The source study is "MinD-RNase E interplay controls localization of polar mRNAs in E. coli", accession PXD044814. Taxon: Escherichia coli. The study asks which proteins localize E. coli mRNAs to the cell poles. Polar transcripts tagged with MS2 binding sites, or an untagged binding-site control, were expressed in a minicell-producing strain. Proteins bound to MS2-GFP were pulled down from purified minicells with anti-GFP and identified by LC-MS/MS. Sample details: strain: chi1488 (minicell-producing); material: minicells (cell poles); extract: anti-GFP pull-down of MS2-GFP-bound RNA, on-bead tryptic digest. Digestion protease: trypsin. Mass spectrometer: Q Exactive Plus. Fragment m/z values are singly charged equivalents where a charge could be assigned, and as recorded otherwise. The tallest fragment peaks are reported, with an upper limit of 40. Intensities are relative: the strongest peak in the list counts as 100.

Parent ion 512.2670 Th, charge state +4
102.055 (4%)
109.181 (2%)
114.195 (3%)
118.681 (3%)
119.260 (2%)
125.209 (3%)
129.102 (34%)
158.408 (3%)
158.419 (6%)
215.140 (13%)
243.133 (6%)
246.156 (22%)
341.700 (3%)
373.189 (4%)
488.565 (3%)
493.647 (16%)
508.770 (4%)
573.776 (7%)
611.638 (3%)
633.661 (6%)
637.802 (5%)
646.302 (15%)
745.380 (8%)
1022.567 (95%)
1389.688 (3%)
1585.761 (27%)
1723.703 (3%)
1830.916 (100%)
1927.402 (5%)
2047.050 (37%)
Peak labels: y2 +AR 246.156, y10^2 573.776, y11^2 +Q 637.802, y16 1830.916, imm. E 102.055
Proposed peptides:
* SKGRPVFQAVRENSEDAR (tentative, 60%)
Precursor neutral mass: 2045.039 Da